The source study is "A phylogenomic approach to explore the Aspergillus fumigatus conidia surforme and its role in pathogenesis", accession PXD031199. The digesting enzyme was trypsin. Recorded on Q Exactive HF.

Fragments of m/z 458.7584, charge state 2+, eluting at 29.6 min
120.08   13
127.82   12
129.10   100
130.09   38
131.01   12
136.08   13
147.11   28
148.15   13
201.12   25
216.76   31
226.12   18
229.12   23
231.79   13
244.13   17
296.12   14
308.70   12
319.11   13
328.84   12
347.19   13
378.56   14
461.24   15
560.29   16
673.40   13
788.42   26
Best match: KDIVNAEK
Est. probability: 0.99
Competing matches: none in contention
PTMs: none
Molecular formula: C39H69N11O14
Mass error: -0.3 ppm
Explained intensity: 54%
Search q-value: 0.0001
Source protein: chitinase (AFUA_3G07160, A4D9F7)
Precursor neutral mass: 915.502 Da
Order taken from the database: A6-E7
Annotation:
- 129.10: y1-H2O
- 130.09: y1-NH3
- 147.11: y1
- 226.12: b2-H2O
- 244.13: b2
- 347.19: y3
- 461.24: y4
- 560.29: y5
- 788.42: y7